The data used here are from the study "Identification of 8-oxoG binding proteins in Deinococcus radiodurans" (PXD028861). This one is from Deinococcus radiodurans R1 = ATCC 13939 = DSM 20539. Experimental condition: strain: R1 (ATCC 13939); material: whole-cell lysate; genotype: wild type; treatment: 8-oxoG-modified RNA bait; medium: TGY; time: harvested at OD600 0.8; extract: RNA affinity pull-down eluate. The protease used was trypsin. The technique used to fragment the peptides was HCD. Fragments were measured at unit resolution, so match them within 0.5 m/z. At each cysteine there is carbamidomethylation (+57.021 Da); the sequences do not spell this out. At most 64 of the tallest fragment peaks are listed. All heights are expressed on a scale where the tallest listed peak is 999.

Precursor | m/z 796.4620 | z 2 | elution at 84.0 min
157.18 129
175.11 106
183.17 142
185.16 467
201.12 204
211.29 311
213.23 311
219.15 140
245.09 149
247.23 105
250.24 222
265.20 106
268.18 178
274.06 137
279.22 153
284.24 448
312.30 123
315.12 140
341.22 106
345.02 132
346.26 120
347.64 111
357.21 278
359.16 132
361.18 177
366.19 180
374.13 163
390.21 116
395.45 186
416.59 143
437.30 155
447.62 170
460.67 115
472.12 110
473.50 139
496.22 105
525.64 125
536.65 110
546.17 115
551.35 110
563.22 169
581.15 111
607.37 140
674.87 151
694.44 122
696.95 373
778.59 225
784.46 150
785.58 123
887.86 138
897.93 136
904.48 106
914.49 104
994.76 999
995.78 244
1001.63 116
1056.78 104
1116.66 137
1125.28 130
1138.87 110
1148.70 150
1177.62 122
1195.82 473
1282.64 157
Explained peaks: {"157.18": "y1-H2O", "175.11": "y1", "185.16": "a2", "213.23": "b2", "284.24": "b3", "341.22": "y3-H2O", "359.16": "y3", "784.46": "y8", "994.76": "y10", "995.78": "y10 13C", "1195.82": "y13"}
Call: LVALGGSPLAAPADLAR
Confidence in the match: 0.99
Runners-up: none
Modifications: none
Calculated monoisotopic mass: 1590.9093 Da
Precursor error: +0.1 ppm
Explained intensity: 31%
From protein: DNA protection during starvation protein 1 (dps1, Q9RS64)
Organism: Deinococcus radiodurans
Observed mass: 1590.909 Da
Residues whose order the peaks leave open: L1-V2, G5-S7, P8-L9, A10-D14, L15-A16